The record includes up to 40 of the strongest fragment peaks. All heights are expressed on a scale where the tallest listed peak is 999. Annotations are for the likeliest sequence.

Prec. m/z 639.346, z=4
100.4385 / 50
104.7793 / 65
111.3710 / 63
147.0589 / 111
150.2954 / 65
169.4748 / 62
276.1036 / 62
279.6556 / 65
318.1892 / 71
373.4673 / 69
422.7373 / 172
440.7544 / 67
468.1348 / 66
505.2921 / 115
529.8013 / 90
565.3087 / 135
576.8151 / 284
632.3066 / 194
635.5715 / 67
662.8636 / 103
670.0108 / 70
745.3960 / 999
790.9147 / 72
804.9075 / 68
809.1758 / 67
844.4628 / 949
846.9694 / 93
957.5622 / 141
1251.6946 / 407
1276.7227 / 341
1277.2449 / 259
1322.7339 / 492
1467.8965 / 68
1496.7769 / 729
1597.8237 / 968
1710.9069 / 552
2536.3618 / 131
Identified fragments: 576.82 is y10 2+; 1251.69 is y11; 1322.73 is y12; 1496.78 is y13; 1597.82 is y14; 1710.91 is y15; 632.31 is b4; 745.40 is b5; 844.46 is b6; 276.10 is TC[Propionamide] internal
Interpretation: [TMT6plex]-EGDTLVLTC[Propionamide]AVTGNPRPNQIR [0.90]
Modifications: a TMT 6/10/11-plex tag on the N-terminus and propionamide on C9
Chemical formula: C105[13C]4H185N32[15N]O35S
Calculated monoisotopic mass: 2553.3536 Da
Backbone bonds with an ion: 8 of 20
Order not fixed by the main ion series: E1-T4, T12-R21

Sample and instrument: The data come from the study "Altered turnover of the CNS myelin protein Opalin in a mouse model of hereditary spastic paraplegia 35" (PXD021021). In terms of species, the sample is from Mus musculus. Myelin purified from brain by sucrose gradient; acetone precipitation, DTT reduction, acrylamide alkylation, trypsin digestion, TMTsixplex labelling, OFFGEL fractionation (12 fractions), StageTip desalting; Easy-nLC C18 60 min gradient, Orbitrap Velos HCD top10. Recorded for this sample: material: brain myelin; mixed conditions: wild type and FA2H knockout at 6, 13 and 17 months. Proteins were digested with trypsin. Instrument used: LTQ Orbitrap Velos. These are deconvoluted peaks, so an ion of higher charge, the precursor included, can appear at its 1+ m/z.